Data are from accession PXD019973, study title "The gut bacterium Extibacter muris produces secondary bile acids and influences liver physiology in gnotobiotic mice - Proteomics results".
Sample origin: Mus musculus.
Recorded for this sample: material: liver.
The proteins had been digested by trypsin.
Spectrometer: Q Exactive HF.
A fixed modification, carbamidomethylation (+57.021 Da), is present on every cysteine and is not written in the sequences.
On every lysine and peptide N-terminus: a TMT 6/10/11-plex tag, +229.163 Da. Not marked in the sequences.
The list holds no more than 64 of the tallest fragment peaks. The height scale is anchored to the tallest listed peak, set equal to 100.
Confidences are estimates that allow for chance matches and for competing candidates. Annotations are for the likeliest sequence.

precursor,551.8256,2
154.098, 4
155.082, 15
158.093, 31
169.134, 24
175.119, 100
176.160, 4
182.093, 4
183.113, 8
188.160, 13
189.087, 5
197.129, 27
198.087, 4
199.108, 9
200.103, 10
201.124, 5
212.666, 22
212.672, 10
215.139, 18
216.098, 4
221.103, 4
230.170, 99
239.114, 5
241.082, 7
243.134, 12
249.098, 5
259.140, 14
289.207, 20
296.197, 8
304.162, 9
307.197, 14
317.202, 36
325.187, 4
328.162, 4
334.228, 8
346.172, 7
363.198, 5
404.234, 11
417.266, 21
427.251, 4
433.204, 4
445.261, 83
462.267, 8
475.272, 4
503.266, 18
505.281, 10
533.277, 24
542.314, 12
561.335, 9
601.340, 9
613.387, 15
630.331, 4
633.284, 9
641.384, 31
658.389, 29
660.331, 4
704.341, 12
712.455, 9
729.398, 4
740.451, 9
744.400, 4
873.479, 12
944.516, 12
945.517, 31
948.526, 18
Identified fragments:
| m/z | ion |
|---|---|
| 158.093 | y1-NH3 |
| 169.134 | internal PV-CO |
| 175.119 | y1 |
| 189.087 | internal ST |
| 197.129 | internal PV |
| 230.170 | tag ion |
| 259.140 | y2-NH3 |
| 289.207 | a1 |
| 296.197 | internal PVV |
| 317.202 | b1 |
| 325.187 | internal QPV |
| 346.172 | y3-NH3 |
| 363.198 | y3 |
| 417.266 | a2 |
| 427.251 | b2-H2O |
| 445.261 | b2 |
| 462.267 | y4 |
| 542.314 | b3 |
| 561.335 | y5 |
| 613.387 | a4 |
| 641.384 | b4 |
| 658.389 | y6 |
| 712.455 | a5 |
| 740.451 | b5 |
Peptide matches:
* SQPVVSTR [almost certain]
Modifications: only the fixed ones
Calculated mass: 1101.6345 Da
Explained intensity: 61%
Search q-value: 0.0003
Protein: Protein FAM114A2 (Fam114a2, Q8VE88)
Location: 34-41